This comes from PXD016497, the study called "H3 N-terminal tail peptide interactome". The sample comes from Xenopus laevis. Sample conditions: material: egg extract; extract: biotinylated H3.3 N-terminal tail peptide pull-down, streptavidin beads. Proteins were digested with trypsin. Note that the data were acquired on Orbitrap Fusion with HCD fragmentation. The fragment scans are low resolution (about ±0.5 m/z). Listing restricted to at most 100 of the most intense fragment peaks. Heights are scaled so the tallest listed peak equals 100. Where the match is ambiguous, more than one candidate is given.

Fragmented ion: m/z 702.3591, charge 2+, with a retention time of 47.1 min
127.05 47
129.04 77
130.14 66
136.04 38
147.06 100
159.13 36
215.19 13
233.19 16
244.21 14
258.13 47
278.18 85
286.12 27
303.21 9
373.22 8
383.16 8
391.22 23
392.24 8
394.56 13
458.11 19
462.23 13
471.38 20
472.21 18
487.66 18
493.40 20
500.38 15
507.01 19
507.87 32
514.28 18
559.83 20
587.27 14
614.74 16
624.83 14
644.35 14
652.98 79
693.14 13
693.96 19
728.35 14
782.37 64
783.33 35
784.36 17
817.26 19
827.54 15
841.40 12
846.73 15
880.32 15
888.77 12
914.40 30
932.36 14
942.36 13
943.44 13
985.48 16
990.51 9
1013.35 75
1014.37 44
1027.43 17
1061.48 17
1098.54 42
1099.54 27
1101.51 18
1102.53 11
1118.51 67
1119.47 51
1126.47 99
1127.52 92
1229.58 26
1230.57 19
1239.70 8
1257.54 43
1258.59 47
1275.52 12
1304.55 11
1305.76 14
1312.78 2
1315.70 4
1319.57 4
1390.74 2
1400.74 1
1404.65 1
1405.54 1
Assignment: VWGEDRQAALMK
Probability: 0.99
Formula: C61H98N18O18S | Bond coverage: 9 of 11 | Organism: Xenopus laevis | Precursor neutral mass: 1402.704 Da | Stretches of unproven order: R6-A8
Peaks accounted for: {"129.04": "y1-H2O", "147.06": "y1", "159.13": "imm(W)", "258.13": "a2", "278.18": "y2", "286.12": "b2", "373.22": "y3-H2O", "391.22": "y3", "392.24": "y3 iso1", "462.23": "y4", "472.21": "b4", "559.83": "y10 2+", "587.27": "b5", "644.35": "y6-NH3", "652.98": "y11 2+", "693.14": "prec-H2O 2+", "932.36": "y8", "942.36": "b8", "985.48": "a9", "1013.35": "b9", "1014.37": "b9 iso1", "1061.48": "y9", "1101.51": "y10-NH3", "1102.53": "y10-NH3 iso1", "1118.51": "y10", "1119.47": "y10 iso1", "1126.47": "b10", "1229.58": "a11", "1257.54": "b11", "1304.55": "y11"}